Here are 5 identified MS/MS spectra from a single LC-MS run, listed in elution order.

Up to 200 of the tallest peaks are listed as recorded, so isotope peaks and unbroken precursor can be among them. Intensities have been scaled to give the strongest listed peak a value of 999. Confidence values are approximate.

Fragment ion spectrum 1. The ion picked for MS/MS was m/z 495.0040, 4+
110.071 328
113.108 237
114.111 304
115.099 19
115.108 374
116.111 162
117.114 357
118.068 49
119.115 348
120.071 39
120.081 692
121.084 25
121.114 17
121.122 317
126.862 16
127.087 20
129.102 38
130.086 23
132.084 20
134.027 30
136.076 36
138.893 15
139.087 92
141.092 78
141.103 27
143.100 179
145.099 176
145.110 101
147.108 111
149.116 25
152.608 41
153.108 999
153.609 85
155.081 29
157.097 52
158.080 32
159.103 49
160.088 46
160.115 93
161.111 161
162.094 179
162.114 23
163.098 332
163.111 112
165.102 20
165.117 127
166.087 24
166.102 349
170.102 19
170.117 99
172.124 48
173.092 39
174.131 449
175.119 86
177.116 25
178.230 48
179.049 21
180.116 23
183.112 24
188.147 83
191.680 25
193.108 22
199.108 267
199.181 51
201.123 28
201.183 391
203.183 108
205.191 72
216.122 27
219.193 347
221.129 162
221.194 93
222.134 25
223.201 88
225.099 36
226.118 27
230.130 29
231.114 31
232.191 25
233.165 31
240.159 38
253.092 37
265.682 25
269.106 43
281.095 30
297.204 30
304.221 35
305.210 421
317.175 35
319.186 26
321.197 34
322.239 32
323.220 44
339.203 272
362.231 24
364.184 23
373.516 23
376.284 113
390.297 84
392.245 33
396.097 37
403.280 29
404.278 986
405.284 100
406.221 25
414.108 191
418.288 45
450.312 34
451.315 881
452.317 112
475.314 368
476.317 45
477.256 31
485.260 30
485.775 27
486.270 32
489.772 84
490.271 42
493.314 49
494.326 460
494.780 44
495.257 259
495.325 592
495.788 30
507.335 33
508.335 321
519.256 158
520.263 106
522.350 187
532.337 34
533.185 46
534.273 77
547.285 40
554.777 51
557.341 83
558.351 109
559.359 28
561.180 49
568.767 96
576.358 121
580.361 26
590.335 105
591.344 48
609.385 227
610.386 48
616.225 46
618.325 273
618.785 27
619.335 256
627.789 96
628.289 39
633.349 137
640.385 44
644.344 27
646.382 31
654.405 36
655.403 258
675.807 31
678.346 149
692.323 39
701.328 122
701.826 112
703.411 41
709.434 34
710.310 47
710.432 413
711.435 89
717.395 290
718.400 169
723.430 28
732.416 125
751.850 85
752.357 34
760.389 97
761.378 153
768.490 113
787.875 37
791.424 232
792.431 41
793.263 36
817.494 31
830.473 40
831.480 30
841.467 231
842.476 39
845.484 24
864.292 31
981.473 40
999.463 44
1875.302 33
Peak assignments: {"110.071": "Imm-H", "113.108": "tag reporter", "114.111": "tag reporter", "115.108": "tag reporter", "116.111": "tag reporter", "117.114": "tag reporter", "119.115": "tag reporter", "121.114": "tag reporter", "121.122": "tag reporter", "305.210": "cleaved tag", "376.284": "a1", "404.278": "b1", "405.284": "b1 iso1", "414.108": "int(C[+58.0055]DH)", "451.315": "y1", "452.317": "y1 iso1", "475.314": "b2", "476.317": "b2 iso1", "489.772": "y6++", "490.271": "y6++ iso1", "522.350": "y2", "547.285": "y7++", "558.351": "b3-H2O", "559.359": "b3-H2O iso1", "568.767": "b7++", "576.358": "b3", "609.385": "y3", "610.386": "y3 iso1", "618.785": "y8-H2O++", "627.789": "y8++", "628.289": "y8++ iso1", "675.807": "b9-H2O++", "692.323": "y9-H2O++", "701.328": "y9++", "701.826": "y9++ iso1", "710.432": "y4", "711.435": "y4 iso1", "723.430": "b4", "751.850": "y10++", "752.357": "y10++ iso1", "841.467": "y5", "842.476": "y5 iso1", "981.473": "b6-H2O", "999.463": "b6"}
Match: [+304.2054]-VATFC[+58.0055]DHMTSAK[+304.2054]
Confidence: 0.90

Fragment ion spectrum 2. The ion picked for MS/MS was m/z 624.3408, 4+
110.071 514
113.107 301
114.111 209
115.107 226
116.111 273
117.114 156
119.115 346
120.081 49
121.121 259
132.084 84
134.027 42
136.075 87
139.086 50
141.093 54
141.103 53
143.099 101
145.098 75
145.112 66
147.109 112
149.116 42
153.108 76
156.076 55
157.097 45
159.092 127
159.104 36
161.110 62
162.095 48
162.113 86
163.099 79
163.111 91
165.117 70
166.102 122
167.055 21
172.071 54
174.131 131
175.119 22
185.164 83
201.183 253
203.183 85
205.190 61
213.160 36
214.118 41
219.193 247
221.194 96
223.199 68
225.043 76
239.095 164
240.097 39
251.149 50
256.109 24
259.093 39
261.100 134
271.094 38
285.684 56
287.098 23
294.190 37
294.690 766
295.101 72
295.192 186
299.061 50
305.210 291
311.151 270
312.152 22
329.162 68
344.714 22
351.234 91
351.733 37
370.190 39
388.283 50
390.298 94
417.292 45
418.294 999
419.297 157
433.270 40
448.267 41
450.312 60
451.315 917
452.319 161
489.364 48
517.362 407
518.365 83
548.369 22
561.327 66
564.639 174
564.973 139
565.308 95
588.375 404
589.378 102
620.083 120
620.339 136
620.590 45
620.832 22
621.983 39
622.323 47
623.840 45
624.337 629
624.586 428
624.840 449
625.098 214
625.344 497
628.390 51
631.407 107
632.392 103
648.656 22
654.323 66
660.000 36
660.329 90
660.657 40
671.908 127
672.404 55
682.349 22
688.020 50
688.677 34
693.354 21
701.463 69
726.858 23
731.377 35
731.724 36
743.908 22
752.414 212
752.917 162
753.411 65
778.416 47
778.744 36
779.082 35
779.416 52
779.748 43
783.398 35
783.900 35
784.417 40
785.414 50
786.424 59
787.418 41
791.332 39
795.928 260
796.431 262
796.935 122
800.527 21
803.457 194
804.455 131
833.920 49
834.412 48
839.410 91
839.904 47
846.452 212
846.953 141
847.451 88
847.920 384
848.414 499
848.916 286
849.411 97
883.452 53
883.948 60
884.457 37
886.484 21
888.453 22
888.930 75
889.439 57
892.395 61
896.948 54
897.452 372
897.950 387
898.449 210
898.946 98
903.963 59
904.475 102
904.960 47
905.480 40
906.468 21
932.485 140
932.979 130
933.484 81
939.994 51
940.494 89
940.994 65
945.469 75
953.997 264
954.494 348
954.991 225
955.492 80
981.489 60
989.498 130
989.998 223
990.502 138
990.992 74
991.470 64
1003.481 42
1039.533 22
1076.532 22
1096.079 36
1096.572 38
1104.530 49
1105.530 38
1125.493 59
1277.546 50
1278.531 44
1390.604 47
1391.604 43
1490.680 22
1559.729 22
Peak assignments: {"110.071": "Imm-H", "113.107": "tag reporter", "114.111": "tag reporter", "115.107": "tag reporter", "116.111": "tag reporter", "117.114": "tag reporter", "119.115": "tag reporter", "121.121": "tag reporter", "172.071": "int(NG)", "185.164": "int(VL-CO)", "213.160": "int(VL)", "214.118": "int(VN)", "251.149": "int(LH)", "287.098": "int(NGD)", "294.690": "y2++", "295.192": "y2++ iso1", "305.210": "cleaved tag", "351.234": "y3++", "351.733": "y3++ iso1", "390.298": "a1", "418.294": "b1", "419.297": "b1 iso1", "448.267": "y9+++", "451.315": "y1", "452.319": "y1 iso1", "489.364": "a2", "517.362": "b2", "518.365": "b2 iso1", "564.639": "y12+++", "564.973": "y12+++ iso1", "565.308": "y12+++ iso2", "588.375": "y2", "589.378": "y2 iso1", "620.083": "precursor-NH3++++", "620.339": "precursor-NH3++++ iso1", "620.590": "precursor-NH3++++ iso2", "621.983": "y14+++", "622.323": "y14+++ iso1", "624.337": "precursor++++", "624.586": "precursor++++ iso1", "624.840": "precursor++++ iso2", "628.390": "y8++", "631.407": "b3", "660.000": "y15+++", "671.908": "y9++", "672.404": "y9++ iso1", "701.463": "y3", "726.858": "b11++", "743.908": "y10-NH3++", "752.414": "y10++", "752.917": "y10++ iso1", "753.411": "y10++ iso2", "783.398": "b12++", "783.900": "b12++ iso1", "786.424": "b5-NH3", "795.928": "y11++", "796.431": "y11++ iso1", "796.935": "y11++ iso2", "800.527": "y4", "803.457": "b5", "804.455": "b5 iso1", "839.410": "b13-NH3++", "839.904": "b13-NH3++ iso1", "846.452": "y12++", "846.953": "y12++ iso1", "847.451": "y12++ iso2", "847.920": "b13++", "848.414": "b13++ iso1", "848.916": "b13++ iso2", "849.411": "b13++ iso3", "886.484": "b6-H2O", "888.453": "b14-H2O++", "888.930": "b14-NH3++", "889.439": "b14-NH3++ iso1", "897.452": "b14++", "897.950": "b14++ iso1", "898.449": "b14++ iso2", "898.946": "b14++ iso3", "903.963": "y13++", "932.485": "y14++", "932.979": "y14++ iso1", "933.484": "y14++ iso2", "945.469": "b15-NH3++", "953.997": "b15++", "954.494": "b15++ iso1", "954.991": "b15++ iso2", "955.492": "b15++ iso3", "989.498": "y15++", "989.998": "y15++ iso1", "990.502": "y15++ iso2"}
Match: [+304.2054]-LVNGDTSC[+58.0055]SGRLEVLHK[+304.2054]
Confidence: 0.90

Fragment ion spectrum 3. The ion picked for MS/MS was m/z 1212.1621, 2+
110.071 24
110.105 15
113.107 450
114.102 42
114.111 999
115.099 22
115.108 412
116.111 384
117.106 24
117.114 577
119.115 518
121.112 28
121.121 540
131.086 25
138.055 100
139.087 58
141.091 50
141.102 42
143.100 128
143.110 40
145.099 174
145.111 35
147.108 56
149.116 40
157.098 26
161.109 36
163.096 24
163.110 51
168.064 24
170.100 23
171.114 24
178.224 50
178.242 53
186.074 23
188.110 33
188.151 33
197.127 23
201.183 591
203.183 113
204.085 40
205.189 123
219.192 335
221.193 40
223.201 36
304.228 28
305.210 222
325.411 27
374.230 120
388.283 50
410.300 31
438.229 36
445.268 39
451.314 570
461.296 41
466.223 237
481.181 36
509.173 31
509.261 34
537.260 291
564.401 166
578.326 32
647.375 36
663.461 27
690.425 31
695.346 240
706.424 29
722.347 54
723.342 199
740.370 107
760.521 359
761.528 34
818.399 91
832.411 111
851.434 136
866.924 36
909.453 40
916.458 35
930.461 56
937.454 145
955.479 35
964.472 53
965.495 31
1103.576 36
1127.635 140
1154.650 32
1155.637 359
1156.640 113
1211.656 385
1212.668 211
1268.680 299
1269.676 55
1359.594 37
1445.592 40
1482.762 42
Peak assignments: {"113.107": "tag reporter", "114.102": "tag reporter", "114.111": "tag reporter", "115.108": "tag reporter", "116.111": "tag reporter", "117.106": "tag reporter", "117.114": "tag reporter", "119.115": "tag reporter", "121.112": "tag reporter", "121.121": "tag reporter", "197.127": "int(PV)", "305.210": "cleaved tag", "438.229": "a1", "451.314": "y1", "466.223": "b1", "509.261": "a2", "537.260": "b2", "564.401": "y2", "663.461": "y3", "690.425": "int(AWK[+304.2054])", "695.346": "a3", "723.342": "b3", "760.521": "y4", "761.528": "y4 iso1", "832.411": "b8++", "930.461": "b10++", "1155.637": "b4", "1156.640": "b4 iso1", "1268.680": "y8", "1269.676": "y8 iso1"}
Match: [+304.2054]-C[+58.0055]AWK[+304.2054]PC[+58.0055]SYPVIK[+304.2054]
Confidence: 0.90

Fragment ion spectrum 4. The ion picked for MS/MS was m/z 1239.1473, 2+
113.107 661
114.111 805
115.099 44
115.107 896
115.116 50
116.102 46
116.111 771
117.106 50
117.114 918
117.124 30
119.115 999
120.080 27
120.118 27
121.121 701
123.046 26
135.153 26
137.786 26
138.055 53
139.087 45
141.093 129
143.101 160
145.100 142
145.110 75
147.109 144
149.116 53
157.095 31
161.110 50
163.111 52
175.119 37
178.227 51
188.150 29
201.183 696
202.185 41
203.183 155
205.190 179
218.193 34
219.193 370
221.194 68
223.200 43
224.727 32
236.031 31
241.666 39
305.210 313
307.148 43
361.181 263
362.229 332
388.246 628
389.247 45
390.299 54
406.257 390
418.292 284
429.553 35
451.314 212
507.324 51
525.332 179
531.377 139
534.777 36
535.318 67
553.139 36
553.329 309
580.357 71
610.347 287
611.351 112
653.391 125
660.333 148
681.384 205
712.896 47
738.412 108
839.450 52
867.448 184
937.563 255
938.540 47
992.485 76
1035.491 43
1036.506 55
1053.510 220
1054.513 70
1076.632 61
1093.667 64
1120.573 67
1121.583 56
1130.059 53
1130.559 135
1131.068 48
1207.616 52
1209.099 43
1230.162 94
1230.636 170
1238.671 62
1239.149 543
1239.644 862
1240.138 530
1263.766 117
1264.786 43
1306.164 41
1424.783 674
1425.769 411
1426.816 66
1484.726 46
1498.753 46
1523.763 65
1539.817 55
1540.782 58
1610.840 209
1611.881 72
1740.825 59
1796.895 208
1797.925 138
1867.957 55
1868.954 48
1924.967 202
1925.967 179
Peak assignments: {"113.107": "tag reporter", "114.111": "tag reporter", "115.107": "tag reporter", "115.116": "tag reporter", "116.102": "tag reporter", "116.111": "tag reporter", "117.106": "tag reporter", "117.114": "tag reporter", "119.115": "tag reporter", "120.118": "tag reporter", "121.121": "tag reporter", "305.210": "cleaved tag", "406.257": "b1", "451.314": "y1", "525.332": "a2", "535.318": "b2-H2O", "553.329": "b2", "580.357": "y2", "610.347": "b3", "611.351": "b3 iso1", "653.391": "a4", "681.384": "b4", "712.896": "y9++", "738.412": "b5", "839.450": "a6", "867.448": "b6", "937.563": "y5", "1035.491": "b8-H2O", "1036.506": "y16++", "1053.510": "b8", "1054.513": "b8 iso1", "1076.632": "y6-NH3", "1093.667": "y6", "1230.162": "precursor-H2O++", "1230.636": "precursor-NH3++", "1239.149": "precursor++", "1239.644": "precursor++ iso1", "1240.138": "precursor++ iso2", "1263.766": "y8", "1424.783": "y9", "1539.817": "y10", "1610.840": "y11", "1796.895": "y13", "1867.957": "y14", "1868.954": "y14 iso1", "1924.967": "y15", "1925.967": "y15 iso1"}
Match: [+304.2054]-TFGAGEADC[+58.0055]GLRPLFEK[+304.2054]
Confidence: 0.90

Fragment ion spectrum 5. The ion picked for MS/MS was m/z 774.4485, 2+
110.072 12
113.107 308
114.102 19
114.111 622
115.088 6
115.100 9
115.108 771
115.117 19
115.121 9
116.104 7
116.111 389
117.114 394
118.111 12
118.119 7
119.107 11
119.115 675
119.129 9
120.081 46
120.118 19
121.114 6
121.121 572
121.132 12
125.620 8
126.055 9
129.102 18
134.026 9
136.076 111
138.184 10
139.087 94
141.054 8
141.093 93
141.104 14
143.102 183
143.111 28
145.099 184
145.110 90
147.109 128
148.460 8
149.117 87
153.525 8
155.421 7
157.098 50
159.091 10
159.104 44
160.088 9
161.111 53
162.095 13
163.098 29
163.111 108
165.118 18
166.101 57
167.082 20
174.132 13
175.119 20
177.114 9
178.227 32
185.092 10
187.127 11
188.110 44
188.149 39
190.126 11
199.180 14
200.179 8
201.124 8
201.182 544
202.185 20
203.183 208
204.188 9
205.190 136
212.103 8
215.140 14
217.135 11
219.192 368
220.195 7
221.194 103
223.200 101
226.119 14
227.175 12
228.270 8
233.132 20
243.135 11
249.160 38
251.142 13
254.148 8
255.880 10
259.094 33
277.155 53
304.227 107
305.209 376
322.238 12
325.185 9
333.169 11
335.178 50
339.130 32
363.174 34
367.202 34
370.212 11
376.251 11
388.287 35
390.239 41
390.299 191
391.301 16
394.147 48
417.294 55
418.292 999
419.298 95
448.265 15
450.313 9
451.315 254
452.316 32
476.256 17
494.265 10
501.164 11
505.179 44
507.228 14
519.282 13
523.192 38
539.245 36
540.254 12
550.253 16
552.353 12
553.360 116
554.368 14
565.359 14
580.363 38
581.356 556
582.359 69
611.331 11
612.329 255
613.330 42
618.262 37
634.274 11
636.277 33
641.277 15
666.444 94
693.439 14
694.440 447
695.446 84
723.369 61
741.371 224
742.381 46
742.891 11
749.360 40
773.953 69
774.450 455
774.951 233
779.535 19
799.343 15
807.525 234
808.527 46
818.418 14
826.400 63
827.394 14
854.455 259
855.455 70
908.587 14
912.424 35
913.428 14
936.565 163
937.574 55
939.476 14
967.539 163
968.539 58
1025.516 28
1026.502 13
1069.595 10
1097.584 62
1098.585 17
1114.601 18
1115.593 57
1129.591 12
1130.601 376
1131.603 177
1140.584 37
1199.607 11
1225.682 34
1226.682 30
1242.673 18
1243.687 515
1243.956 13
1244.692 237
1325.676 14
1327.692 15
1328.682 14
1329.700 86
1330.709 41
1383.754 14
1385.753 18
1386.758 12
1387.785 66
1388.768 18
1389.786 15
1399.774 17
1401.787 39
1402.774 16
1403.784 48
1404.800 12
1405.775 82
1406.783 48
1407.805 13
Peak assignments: {"113.107": "tag reporter", "114.102": "tag reporter", "114.111": "tag reporter", "115.108": "tag reporter", "115.117": "tag reporter", "115.121": "tag reporter", "116.104": "tag reporter", "116.111": "tag reporter", "117.114": "tag reporter", "118.111": "tag reporter", "118.119": "tag reporter", "119.107": "tag reporter", "119.115": "tag reporter", "120.118": "tag reporter", "121.114": "tag reporter", "121.121": "tag reporter", "136.076": "Imm-Y", "199.180": "int(LL-CO)", "227.175": "int(LL)", "249.160": "int(YL-CO)", "277.155": "int(YL)", "305.209": "cleaved tag", "390.239": "int(YLL)", "390.299": "a1", "391.301": "a1 iso1", "418.292": "b1", "419.298": "b1 iso1", "451.315": "y1", "452.316": "y1 iso1", "519.282": "int(YLLE)", "553.360": "a2", "554.368": "a2 iso1", "581.356": "b2", "582.359": "b2 iso1", "612.329": "y2", "613.330": "y2 iso1", "666.444": "a3", "694.440": "b3", "695.446": "b3 iso1", "741.371": "y3", "742.381": "y3 iso1", "774.450": "precursor++", "774.951": "precursor++ iso1", "807.525": "b4", "808.527": "b4 iso1", "854.455": "y4", "855.455": "y4 iso1", "936.565": "b5", "937.574": "b5 iso1", "967.539": "y5", "968.539": "y5 iso1", "1097.584": "b6", "1098.585": "b6 iso1", "1130.601": "y6", "1131.603": "y6 iso1"}
Match: [+304.2054]-IYLLEC[+58.0055]K[+304.2054]
Confidence: 0.90

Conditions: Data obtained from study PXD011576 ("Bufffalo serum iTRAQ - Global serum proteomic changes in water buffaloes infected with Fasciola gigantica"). The sample analysed here came from Bos taurus. The sample: material: serum; extract: abundant protein depletion (ProteoMiner), tryptic peptides. For digestion, trypsin was used. Note that the data were acquired on LTQ Orbitrap with HCD fragmentation.